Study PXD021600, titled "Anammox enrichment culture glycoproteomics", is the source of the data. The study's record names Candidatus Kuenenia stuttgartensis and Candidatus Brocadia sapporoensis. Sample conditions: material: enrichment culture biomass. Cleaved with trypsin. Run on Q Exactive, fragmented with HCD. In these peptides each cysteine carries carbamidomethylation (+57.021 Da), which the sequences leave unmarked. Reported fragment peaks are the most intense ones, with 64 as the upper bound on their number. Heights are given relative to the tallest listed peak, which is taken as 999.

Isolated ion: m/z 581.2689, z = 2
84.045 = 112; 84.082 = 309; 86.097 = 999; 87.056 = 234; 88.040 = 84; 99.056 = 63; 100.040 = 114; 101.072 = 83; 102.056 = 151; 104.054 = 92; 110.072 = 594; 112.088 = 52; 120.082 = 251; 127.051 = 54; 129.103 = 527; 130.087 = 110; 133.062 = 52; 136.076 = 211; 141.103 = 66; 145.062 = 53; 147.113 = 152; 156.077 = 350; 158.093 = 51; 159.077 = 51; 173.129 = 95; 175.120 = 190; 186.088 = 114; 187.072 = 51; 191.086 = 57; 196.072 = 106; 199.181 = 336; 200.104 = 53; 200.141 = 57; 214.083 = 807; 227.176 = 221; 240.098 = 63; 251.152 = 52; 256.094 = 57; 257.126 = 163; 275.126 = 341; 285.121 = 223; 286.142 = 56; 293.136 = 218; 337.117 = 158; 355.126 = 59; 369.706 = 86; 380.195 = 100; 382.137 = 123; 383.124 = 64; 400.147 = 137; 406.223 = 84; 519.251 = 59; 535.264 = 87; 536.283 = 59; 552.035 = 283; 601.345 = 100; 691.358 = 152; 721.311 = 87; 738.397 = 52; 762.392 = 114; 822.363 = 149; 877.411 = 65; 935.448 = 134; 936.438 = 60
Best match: (+27.99)-ANADAGVEIHH
Reliability: 80%
Neutral mass: 1160.523 Da
Explained peaks:
immonium E-H2O	84.045
immonium L/I	86.097
immonium N	87.056
immonium D	88.040
b1+	100.040
immonium E	102.056
immonium H	110.072
y1+	156.077
int(AD-CO)	159.077
a2+	186.088
int(AD)	187.072
b2-H2O+	196.072
b2+	214.083
int(IH)	251.152
a3+	257.126
y2-H2O+	275.126
b3+	285.121
int(GVE)	286.142
y2+	293.136
int(EIH)	380.195
b4-H2O+	382.137
b4-NH3+	383.124
b4+	400.147
y3+	406.223
y4+	535.264
y6+	691.358
y7+	762.392
y8+	877.411